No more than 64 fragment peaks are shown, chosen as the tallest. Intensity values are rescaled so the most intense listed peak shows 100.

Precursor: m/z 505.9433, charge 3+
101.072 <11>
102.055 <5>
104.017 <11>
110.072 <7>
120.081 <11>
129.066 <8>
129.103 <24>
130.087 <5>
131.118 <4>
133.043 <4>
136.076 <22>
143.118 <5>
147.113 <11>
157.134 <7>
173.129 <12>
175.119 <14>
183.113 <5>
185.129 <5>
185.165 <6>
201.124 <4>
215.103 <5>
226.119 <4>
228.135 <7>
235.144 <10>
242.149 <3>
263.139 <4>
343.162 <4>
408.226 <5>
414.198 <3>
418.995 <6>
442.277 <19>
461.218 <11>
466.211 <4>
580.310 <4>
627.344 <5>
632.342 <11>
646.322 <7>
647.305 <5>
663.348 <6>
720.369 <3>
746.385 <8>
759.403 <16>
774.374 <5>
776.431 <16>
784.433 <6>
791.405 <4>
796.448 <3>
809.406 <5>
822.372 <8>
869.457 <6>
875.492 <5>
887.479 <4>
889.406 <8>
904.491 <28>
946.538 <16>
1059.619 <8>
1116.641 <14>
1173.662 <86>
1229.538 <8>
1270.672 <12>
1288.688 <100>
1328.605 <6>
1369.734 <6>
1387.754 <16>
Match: GAVDGGLAVPHRPNR (almost certain)
Modifications: none
Elemental formula: C64H106N24O19
Monoisotopic mass: 1514.8066 Da
Source protein: 60S ribosomal protein L5, putative (Tb09.244.2730, Q38CY8)
Organism: Trypanosoma brucei
Neutral mass: 1514.808 Da
Order taken from the database: G1-A2, P10-N14
Peak annotations: 101.072 = a2, 110.072 = immonium H, 129.066 = b2, 157.134 = int(LA-CO), 175.119 = y1, 185.129 = int(LA), 215.103 = int(VD), 228.135 = b3, 242.149 = int(GLA), 343.162 = b4, 759.403 = y6-NH3, 776.431 = y6, 875.492 = y7, 946.538 = y8, 1059.619 = y9, 1116.641 = y10, 1173.662 = y11, 1270.672 = y12-H2O, 1288.688 = y12, 1387.754 = y13

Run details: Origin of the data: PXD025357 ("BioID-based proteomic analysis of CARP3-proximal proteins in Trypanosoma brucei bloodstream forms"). Sample: Trypanosoma brucei. Sample details: material: cells; time: bloodstream form. Protease: trypsin. The peptides were measured on Q Exactive. Processing: isotope clusters collapsed and converted to charge 1; other peaks left as measured.